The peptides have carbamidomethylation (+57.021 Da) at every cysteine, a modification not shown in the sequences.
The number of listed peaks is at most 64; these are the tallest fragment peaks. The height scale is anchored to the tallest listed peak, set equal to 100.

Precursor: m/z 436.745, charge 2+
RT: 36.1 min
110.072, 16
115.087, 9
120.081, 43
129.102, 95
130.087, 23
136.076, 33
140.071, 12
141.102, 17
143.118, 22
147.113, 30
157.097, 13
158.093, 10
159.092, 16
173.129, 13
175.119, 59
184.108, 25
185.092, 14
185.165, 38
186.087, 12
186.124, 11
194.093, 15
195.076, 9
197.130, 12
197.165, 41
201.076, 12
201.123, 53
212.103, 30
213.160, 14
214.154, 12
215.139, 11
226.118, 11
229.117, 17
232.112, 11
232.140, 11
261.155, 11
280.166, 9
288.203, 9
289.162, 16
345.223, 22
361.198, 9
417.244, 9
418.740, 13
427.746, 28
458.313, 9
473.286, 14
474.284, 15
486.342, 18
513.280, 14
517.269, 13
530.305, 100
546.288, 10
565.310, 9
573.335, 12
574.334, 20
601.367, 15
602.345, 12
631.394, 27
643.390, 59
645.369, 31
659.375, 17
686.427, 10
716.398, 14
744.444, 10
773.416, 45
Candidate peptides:
  VGDDVVLR (99%)
Modifications: none
Theoretical neutral mass: 871.4763 Da
Explained intensity: 20%
Backbone bonds with an ion: 6 of 7
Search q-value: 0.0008
Order taken from the database: none
Peak identities:
110.072, 16 <?>
115.087, 9 <?>
120.081, 43 <?>
129.102, 95 <a_2>
130.087, 23 <?>
136.076, 33 <?>
140.071, 12 <?>
141.102, 17 <?>
143.118, 22 <?>
147.113, 30 <?>
157.097, 13 <b_2>
158.093, 10 <y_1-NH3>
159.092, 16 <?>
173.129, 13 <?>
175.119, 59 <y_1>
184.108, 25 <?>
185.092, 14 <?>
185.165, 38 <?>
186.087, 12 <?>
186.124, 11 <?>
194.093, 15 <?>
195.076, 9 <?>
197.130, 12 <?>
197.165, 41 <?>
201.076, 12 <?>
201.123, 53 <?>
212.103, 30 <?>
213.160, 14 <?>
214.154, 12 <?>
215.139, 11 <?>
226.118, 11 <?>
229.117, 17 <?>
232.112, 11 <?>
232.140, 11 <?>
261.155, 11 <?>
280.166, 9 <?>
288.203, 9 <y_2>
289.162, 16 <?>
345.223, 22 <?>
361.198, 9 <?>
417.244, 9 <?>
418.740, 13 <?>
427.746, 28 <?>
458.313, 9 <?>
473.286, 14 <?>
474.284, 15 <?>
486.342, 18 <y_4>
513.280, 14 <?>
517.269, 13 <?>
530.305, 100 <?>
546.288, 10 <?>
565.310, 9 <?>
573.335, 12 <?>
574.334, 20 <?>
601.367, 15 <y_5>
602.345, 12 <?>
631.394, 27 <?>
643.390, 59 <?>
645.369, 31 <?>
659.375, 17 <?>
686.427, 10 <?>
716.398, 14 <y_6>
744.444, 10 <?>
773.416, 45 <y_7>

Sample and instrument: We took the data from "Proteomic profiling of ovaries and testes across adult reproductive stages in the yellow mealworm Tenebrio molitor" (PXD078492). The biological material was derived from Tenebrio molitor. Conditions of this sample: material: ovary; time: 1 days post-eclosion. Peptides were generated by digestion with trypsin. The instrument in this experiment was Q Exactive HF; ions were fragmented by HCD.